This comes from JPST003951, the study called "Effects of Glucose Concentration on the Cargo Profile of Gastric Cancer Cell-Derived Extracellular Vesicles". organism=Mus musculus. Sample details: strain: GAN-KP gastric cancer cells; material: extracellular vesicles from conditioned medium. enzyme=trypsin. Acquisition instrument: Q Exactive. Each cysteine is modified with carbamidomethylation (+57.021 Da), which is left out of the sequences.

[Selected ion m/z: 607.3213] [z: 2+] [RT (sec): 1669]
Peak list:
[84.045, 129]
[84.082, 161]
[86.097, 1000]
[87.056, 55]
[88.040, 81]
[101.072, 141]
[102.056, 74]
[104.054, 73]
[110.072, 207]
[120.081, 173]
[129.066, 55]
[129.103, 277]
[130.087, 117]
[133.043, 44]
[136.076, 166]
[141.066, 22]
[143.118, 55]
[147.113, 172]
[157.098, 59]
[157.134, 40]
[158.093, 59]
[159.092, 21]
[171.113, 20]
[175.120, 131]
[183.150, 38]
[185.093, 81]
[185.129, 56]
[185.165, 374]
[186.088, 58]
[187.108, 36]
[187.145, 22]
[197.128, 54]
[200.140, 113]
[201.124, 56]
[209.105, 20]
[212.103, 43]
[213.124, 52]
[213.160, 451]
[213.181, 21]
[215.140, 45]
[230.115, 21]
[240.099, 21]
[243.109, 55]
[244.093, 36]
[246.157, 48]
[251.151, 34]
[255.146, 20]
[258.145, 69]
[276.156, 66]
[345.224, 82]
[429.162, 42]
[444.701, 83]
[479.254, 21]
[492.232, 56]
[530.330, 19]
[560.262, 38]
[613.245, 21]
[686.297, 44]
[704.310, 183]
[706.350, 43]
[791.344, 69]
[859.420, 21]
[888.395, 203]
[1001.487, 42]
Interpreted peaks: 147.113 [y1 +K], 276.156 [y2 +E], 492.232 [y4 +TD], 704.310 [y6 +PD], 791.344 [y7 +S], 888.395 [y8 +P], 444.701 [y8(2+)], 1001.487 [y9 +L], 213.160 [b2 +LV], 129.103 [y1-H2O], 130.087 [y1-NH3], 258.145 [y2-H2O], 686.297 [y6-H2O], 185.165 [a2], 157.098 [int(PS-CO)], 185.093 [int(PS)], 429.162 [int(PDTD)], 613.245 [int(PSPDTD)], 84.045 [immonium E-H2O], 84.082 [immonium K-NH3], 86.097 [immonium L/I], 88.040 [immonium D], 102.056 [immonium E]
Proposed sequence: LVLPSPDTDEK (confident)
Backbone bonds with an ion: 7 of 10; Source protein: Stalled ribosome sensor GCN1 (Gcn1, E9PVA8); Observed mass: 1212.628 Da; Order taken from the database: L1-V2, P6-D7, T8-D9